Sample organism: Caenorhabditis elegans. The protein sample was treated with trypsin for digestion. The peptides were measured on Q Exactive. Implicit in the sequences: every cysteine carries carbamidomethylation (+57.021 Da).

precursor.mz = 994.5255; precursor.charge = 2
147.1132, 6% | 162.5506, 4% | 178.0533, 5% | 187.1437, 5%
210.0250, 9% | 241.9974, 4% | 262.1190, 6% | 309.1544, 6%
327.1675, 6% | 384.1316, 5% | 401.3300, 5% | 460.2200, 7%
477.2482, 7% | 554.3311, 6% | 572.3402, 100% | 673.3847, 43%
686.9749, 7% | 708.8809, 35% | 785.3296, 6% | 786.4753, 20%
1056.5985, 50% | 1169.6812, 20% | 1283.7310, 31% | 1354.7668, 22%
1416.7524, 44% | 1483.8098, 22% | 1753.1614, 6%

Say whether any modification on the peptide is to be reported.
None.

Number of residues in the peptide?
19 amino acid residues.

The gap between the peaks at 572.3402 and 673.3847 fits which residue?
The distance between the peaks is 101.0445, which fits the residue mass of threonine (T), 101.0477.

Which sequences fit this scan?
FNSGVEANLGNVLTPTQVK (confidence 99%)

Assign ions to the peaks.
147.1132 -> y1, 262.1190 -> b2, 309.1544 -> int(PTQ-H2O), 327.1675 -> int(PTQ), 554.3311 -> y5-H2O, 572.3402 -> y5, 673.3847 -> y6, 786.4753 -> y7, 1056.5985 -> y10, 1169.6812 -> y11, 1283.7310 -> y12, 1354.7668 -> y13, 1483.8098 -> y14

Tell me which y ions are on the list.
y1, y5, y6, y7, y10, y11, y12, y13 and y14.

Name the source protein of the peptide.
Phosphatidylethanolamine-binding protein homolog F40A3.3 (F40A3.3, O16264), residues 65 to 83; the same sequence is also encoded elsewhere (other genes: 1).

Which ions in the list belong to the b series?
b2.

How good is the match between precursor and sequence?
From the calculated m/z, 994.5260, an error of -0.5 ppm follows.